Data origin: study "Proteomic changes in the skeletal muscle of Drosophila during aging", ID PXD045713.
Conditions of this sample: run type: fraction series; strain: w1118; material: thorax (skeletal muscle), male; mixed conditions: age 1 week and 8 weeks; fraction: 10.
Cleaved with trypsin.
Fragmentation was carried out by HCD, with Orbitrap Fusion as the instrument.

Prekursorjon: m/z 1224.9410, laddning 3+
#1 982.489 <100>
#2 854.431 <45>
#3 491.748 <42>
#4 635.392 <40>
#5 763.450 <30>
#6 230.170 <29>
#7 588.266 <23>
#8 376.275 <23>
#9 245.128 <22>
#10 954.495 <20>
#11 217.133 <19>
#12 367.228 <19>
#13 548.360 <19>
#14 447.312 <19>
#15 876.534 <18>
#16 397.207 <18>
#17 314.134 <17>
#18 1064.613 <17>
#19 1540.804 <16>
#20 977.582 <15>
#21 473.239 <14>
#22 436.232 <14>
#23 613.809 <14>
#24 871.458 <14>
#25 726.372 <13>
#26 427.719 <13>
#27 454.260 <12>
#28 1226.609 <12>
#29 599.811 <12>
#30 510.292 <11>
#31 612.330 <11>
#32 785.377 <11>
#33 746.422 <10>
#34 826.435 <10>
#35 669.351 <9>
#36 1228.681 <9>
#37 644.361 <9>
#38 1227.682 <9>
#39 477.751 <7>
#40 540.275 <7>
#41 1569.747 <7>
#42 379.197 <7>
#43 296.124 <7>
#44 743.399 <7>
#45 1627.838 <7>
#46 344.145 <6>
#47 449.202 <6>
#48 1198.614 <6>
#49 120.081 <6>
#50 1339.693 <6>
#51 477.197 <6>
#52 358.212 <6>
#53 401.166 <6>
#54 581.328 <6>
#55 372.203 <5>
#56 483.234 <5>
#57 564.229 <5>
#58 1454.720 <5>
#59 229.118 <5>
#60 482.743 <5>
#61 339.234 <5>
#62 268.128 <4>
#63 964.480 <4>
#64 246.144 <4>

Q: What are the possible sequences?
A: [TMT6plex]-HSGTGGQQPFIDDVETFSPTDYSTLQSTAK[TMT6plex] (99%)

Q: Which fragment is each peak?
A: b8 982.489 | b7 854.431 | b8^2 491.748 | y4 635.392 | y5 763.450 | tag ion 230.170 | int. PFIDD 588.266 | y1 376.275 | int. PF 245.128 | a8 954.495 | int. PF-CO 217.133 | b1 367.228 | y3 548.360 | y2 447.312 | y6 876.534 | int. PTD 314.134 | y8 1064.613 | y12 1540.804 | y7 977.582 | int. PFID 473.239 | b10^2 613.809 | b6 726.372 | b7^2 427.719 | b2 454.260 | b10 1226.609 | b4 612.330 | b13^2 785.377 | y5-NH3 746.422 | a7 826.435 | b5 669.351 | y9 M+1 1228.681 | y9 1227.682 | b9^2 540.275 | b13 1569.747 | int. PTD-H2O 296.124 | y13 1627.838 | int. IDD 344.145 | a10 1198.614 | immonium F 120.081 | b11 1339.693 | int. PTDY 477.197 | int. PFI 358.212 | int. SPTD 401.166 | b8-NH3^2 483.234 | int. PTDYS 564.229 | b12 1454.720 | int. ID 229.118 | b8-H2O^2 482.743 | a1 339.234 | b8-H2O 964.480

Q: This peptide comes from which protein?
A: Uncharacterized protein, isoform C (Dmel\CG8547, Q0E980), residues 111 to 140 (other genes whose proteins hold it: 1).

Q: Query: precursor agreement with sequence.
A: By calculation the m/z is 1224.9405, which means an error of +0.4 ppm.

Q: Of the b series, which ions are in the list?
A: b1, b2, b4, b5, b6, b7, b8, b9, b10, b11, b12 and b13.